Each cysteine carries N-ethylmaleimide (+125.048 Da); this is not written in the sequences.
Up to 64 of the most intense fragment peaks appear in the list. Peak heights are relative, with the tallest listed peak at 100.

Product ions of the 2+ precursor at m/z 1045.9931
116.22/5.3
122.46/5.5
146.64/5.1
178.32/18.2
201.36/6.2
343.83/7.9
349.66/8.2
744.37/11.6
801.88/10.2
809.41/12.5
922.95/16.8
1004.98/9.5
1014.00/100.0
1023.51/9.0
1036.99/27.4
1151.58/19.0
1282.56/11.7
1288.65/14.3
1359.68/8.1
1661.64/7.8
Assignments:
| m/z | ion |
|---|---|
| 744.37 | y_14++ |
| 801.88 | y_15++ |
| 809.41 | y_7 |
| 922.95 | y_17++ |
| 1014.00 | prec-CH4SO++ |
| 1023.51 | y_9 |
| 1036.99 | prec-H2O++ |
| 1151.58 | y_10 |
| 1282.56 | b_12 |
| 1288.65 | y_11 |
| 1359.68 | y_12 |
Call: M[Oxidation]VLEDGAAHQVDSSELAFR
How sure: 90%
Alternative assignments: none close
Mods: oxidation on M1
Theoretical neutral mass: 2089.9739 Da
Precursor mass error: -1.1 ppm
Bond coverage: 8 of 18
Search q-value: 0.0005
Precursor neutral mass: 2089.972 Da
Order not shown by the fragments: M1-V2, L3-E4, G6-A7, V11-D12, S13-R19

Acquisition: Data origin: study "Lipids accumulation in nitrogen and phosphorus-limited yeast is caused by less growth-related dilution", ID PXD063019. The study covers Yarrowia lipolytica and Rhodotorula toruloides. The sample: strain: IFO0880; material: cells; method: label-free data-dependent acquisition, Orbitrap Fusion Lumos. Cleavage enzyme: trypsin. Tandem mass spectra were obtained by HCD.